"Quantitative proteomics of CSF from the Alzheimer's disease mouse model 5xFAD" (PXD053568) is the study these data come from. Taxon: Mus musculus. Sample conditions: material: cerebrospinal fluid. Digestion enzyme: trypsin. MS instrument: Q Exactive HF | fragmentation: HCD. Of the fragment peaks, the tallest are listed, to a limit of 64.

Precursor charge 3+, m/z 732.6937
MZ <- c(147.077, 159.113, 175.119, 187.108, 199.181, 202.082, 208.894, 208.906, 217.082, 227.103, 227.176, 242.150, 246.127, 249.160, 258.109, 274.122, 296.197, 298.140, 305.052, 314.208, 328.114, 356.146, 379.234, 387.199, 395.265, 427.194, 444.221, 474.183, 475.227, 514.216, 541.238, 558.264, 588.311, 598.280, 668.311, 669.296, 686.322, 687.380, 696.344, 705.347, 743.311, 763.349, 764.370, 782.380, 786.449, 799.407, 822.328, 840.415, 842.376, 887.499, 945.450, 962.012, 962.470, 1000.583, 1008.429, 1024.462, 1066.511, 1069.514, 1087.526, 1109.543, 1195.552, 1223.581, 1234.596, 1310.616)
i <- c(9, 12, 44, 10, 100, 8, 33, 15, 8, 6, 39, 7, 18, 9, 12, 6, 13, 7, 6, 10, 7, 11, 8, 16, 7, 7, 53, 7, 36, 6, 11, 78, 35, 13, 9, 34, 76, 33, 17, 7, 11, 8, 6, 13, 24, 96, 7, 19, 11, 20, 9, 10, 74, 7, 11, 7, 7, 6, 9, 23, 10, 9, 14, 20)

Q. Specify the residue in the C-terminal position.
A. Arginine (R)

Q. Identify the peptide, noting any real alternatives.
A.
1. LISVDTEQSNFYLQNGPDR - high

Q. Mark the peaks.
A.
175.12,y1
387.20,y3
444.22,y4
558.26,y5
686.32,y6
799.41,y7
962.47,y8
1109.54,y9
1223.58,y10
1310.62,y11
227.18,b2
314.21,b3
1087.53,b10
1234.60,b11
427.19,y4-NH3
541.24,y5-NH3
668.31,y6-H2O
669.30,y6-NH3
782.38,y7-NH3
945.45,y8-NH3
296.20,b3-H2O
395.27,b4-H2O
1069.51,b10-H2O
199.18,a2
159.11,int. SV-CO
187.11,int. SV
202.08,int. SN
217.08,int. DT
242.15,int. LQ
258.11,int. EQ
474.18,int. DTEQ

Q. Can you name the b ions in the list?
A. b2, b3, b10 and b11.

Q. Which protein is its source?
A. Ceruloplasmin (Cp, Q61147), residues 44 to 62.